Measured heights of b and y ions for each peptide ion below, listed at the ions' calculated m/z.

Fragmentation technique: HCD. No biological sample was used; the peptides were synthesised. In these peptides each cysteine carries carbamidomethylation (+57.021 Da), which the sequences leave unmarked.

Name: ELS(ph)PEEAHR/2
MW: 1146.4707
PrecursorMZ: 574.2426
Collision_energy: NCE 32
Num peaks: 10
175.119 50 y1
243.134 12 b2
312.178 21 y2
369.680 70 y6++
383.215 45 y3
410.132 8 b3
512.258 80 y4
641.300 53 y5
738.353 100 y6
905.351 9 y7

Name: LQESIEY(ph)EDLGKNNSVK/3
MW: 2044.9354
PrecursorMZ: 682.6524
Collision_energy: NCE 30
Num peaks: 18
147.113 30 y1
242.150 83 b2
246.181 8 y2
371.193 16 b3
430.253 19 y8++
447.256 4 y4
458.225 5 b4
561.299 25 y5
673.803 47 y11++
738.324 57 y12++
746.416 52 y7
794.866 40 y13++
838.382 78 y14++
859.500 30 y8
902.904 100 y15++
974.527 22 y9
1103.569 17 y10
1346.599 17 y11

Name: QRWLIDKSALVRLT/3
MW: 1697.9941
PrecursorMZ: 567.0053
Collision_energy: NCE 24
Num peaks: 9
444.287 67 y8++
488.319 33 y4
514.288 67 b8++
549.806 33 b9++
601.403 67 y5
672.440 67 y6
697.414 67 b5
759.472 100 y7
812.441 67 b6

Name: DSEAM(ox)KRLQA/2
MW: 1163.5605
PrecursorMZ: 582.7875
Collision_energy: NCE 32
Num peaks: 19
90.055 18 y1
203.066 57 b2
218.114 27 y2
331.198 10 y3
332.109 39 b3
381.718 13 y6++
403.146 34 b4
417.237 65 y7++
474.234 8 b8++
481.758 35 y8++
487.299 42 y4
525.274 100 y9++
538.264 29 b9++
615.394 59 y5
762.429 43 y6
833.466 45 y7
947.461 10 b8
962.509 100 y8
1049.541 68 y9

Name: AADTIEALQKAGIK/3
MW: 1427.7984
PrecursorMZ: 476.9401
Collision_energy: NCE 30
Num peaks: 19
143.081 60 b2
147.113 31 y1
258.108 16 b3
260.197 8 y2
317.218 8 y3
359.156 5 b4
379.250 5 y7++
388.255 12 y4
414.769 14 y8++
479.290 40 y9++
516.350 14 y5
535.832 44 y10++
586.356 53 y11++
643.869 100 y12++
679.388 45 y13++
757.493 33 y7
828.530 56 y8
957.573 66 y9
1070.657 7 y10

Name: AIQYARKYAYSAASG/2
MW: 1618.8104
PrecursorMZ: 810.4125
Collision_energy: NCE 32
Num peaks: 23
163.071 43 y2
185.128 62 b2
234.108 19 y3
313.187 100 b3
392.178 12 y5
476.250 13 b4
533.296 16 b9++
547.287 12 b5
658.343 17 b11++
693.862 25 b12++
703.389 20 b6
718.352 19 y13++
729.380 27 b13++
772.896 20 b14++
831.484 29 b7
994.547 25 b8
1065.584 49 b9
1144.575 18 y11
1228.647 60 b10
1307.638 35 y12
1315.679 20 b11
1386.716 14 b12
1435.696 26 y13

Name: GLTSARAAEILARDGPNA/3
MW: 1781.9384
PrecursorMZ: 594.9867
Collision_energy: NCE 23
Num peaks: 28
171.113 25 b2
272.160 11 b3
301.151 17 y3
350.672 3 y7++
358.172 3 y4
364.706 6 b8++
407.214 19 y8++
429.227 28 b9++
463.756 11 y9++
473.199 6 y5
485.769 47 b10++
542.311 25 b11++
577.830 6 b12++
629.300 22 y6
655.881 25 b13++
677.365 6 y13++
700.337 81 y7
712.884 8 y14++
713.394 17 b14++
728.405 8 b8
741.905 58 b15++
756.400 33 y15++
806.924 100 y16++
813.421 47 y8
847.453 31 b17++
857.448 56 b9
926.505 6 y9
970.532 42 b10

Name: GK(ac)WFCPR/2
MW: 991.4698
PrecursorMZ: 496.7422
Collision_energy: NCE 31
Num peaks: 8
175.119 5 y1
228.134 36 b2
272.172 11 y2
414.214 6 b3
432.202 11 y3
468.231 2 y6++
579.271 37 y4
765.350 100 y5

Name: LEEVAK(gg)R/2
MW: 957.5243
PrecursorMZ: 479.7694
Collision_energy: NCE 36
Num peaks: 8
175.119 26 y1
243.134 35 b2
372.177 8 b3
417.257 10 y2
488.294 39 y3
587.362 36 y4
716.405 100 y5
845.448 42 y6

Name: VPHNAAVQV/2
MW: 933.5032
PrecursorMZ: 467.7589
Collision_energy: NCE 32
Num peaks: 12
118.086 19 y1
197.128 2 b2
246.145 10 y2
260.137 6 b5++
295.656 9 b6++
334.187 6 b3
345.190 2 b7++
448.230 6 b4
519.267 13 b5
590.305 100 b6
689.373 41 b7
817.432 9 b8

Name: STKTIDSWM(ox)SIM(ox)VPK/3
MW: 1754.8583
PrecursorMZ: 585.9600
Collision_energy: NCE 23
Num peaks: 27
147.113 13 y1
159.095 31 b3++
189.087 6 b2
244.166 48 y2
317.182 5 b3
343.234 8 y3
345.696 3 y6++
367.190 2 b7++
419.214 35 y7++
460.230 22 b8++
490.269 18 y4
512.254 18 y8++
531.314 8 b5
533.747 31 b9++
555.770 4 y9++
603.353 17 y5
613.283 5 y10++
646.341 17 b6
690.385 100 y6
707.323 6 b12++
720.349 3 y12++
733.373 30 b7
756.857 7 b13++
784.397 10 y13++
837.421 52 y7
919.452 20 b8
1023.500 3 y8